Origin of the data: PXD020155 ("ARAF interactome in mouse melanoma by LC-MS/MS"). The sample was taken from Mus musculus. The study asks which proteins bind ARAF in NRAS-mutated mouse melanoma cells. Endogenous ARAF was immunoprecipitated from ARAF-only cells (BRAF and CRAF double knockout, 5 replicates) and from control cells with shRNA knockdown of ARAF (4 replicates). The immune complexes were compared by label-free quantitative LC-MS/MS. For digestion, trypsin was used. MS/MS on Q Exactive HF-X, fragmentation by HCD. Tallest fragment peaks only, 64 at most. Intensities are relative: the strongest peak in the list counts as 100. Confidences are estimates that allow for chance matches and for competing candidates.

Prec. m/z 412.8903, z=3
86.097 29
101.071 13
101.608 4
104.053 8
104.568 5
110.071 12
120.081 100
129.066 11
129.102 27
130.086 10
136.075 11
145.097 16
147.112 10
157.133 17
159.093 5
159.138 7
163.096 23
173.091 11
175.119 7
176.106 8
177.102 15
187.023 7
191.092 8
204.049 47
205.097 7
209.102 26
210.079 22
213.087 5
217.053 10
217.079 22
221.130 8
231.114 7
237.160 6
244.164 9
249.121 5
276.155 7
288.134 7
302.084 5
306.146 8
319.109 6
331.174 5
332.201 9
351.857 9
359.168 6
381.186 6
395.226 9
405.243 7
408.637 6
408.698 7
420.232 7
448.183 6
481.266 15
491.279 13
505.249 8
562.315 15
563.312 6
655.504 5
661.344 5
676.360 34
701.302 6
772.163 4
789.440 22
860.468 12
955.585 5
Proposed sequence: AGFTALNASKEK
P(correct): 0.99
Modified residues: none
Formula: C54H89N15O18
Explained intensity: 44%
Protein: Ubinuclein-1 (Ubn1, Q4G0F8)
Position in protein: 223-234
Species: Mus musculus
Annotated peaks:
| m/z | ion |
|---|---|
| 86.097 | L/I immonium |
| 101.071 | a2 |
| 120.081 | F immonium |
| 129.066 | b2 |
| 129.102 | y1-H2O |
| 130.086 | y1-NH3 |
| 147.112 | y1 |
| 276.155 | y2 |
| 288.134 | int(GFT-H2O) |
| 306.146 | int(GFT) |
| 359.168 | b4-H2O |
| 395.226 | y7++ |
| 481.266 | b10++ |
| 491.279 | y4 |
| 562.315 | y5 |
| 676.360 | y6 |
| 789.440 | y7 |
| 860.468 | y8 |